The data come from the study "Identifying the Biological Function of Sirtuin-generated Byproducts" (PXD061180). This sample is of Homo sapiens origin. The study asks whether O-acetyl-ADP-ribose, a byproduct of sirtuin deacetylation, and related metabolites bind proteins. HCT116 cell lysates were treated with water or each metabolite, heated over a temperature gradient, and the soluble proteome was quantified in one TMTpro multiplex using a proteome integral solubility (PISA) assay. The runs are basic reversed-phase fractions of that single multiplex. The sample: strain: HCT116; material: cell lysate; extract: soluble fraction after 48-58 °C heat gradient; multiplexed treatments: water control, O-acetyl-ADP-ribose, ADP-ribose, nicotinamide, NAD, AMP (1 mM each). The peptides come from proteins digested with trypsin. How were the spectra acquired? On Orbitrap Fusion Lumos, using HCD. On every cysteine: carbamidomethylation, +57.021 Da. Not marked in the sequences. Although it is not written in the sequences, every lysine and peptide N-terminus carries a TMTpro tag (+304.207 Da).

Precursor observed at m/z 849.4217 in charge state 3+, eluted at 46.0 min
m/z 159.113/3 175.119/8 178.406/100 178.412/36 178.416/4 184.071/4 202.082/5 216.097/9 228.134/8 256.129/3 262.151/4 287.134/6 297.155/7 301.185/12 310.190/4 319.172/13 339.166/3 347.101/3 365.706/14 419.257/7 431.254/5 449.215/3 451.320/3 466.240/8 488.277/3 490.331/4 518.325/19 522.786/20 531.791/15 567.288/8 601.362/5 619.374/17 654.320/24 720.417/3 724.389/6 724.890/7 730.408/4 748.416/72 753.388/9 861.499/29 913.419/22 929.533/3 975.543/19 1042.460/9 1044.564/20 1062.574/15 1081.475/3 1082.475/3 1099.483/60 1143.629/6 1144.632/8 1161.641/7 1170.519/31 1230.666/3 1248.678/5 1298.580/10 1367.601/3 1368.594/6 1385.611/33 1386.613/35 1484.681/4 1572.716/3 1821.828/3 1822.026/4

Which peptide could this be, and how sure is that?
NVTELNSVSQAGECVSTFGSR (confidence 0.99)

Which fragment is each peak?
- 175.12: y1
- 184.07: internal NS-H2O
- 202.08: internal NS
- 216.10: internal SQ
- 228.13: internal LN
- 262.15: y2
- 287.13: internal SQA
- 319.17: y3
- 347.10: internal GEC
- 419.26: b1
- 449.22: y4-NH3
- 466.24: y4
- 490.33: a2
- 518.33: b2
- 567.29: y5
- 601.36: b3-H2O
- 619.37: b3
- 654.32: y6
- 720.42: a4
- 730.41: b4-H2O
- 748.42: b4
- 753.39: y7
- 861.50: b5
- 913.42: y8
- 975.54: b6
- 1042.46: y9
- 1044.56: b7-H2O
- 1062.57: b7
- 1081.48: y10-H2O
- 1082.48: y10-H2O 13C
- 1099.48: y10
- 1143.63: b8-H2O
- 1144.63: b8-H2O 13C
- 1161.64: b8
- 1170.52: y11
- 1230.67: b9-H2O
- 1248.68: b9
- 1298.58: y12
- 1367.60: y13-H2O
- 1368.59: y13-NH3
- 1385.61: y13
- 1386.61: y13 13C
- 1484.68: y14

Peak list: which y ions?
y1, y2, y3, y4, y5, y6, y7, y8, y9, y10, y11, y12, y13 and y14.

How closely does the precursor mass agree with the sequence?
The theoretical m/z is 849.4207, which gives an error of +1.2 ppm.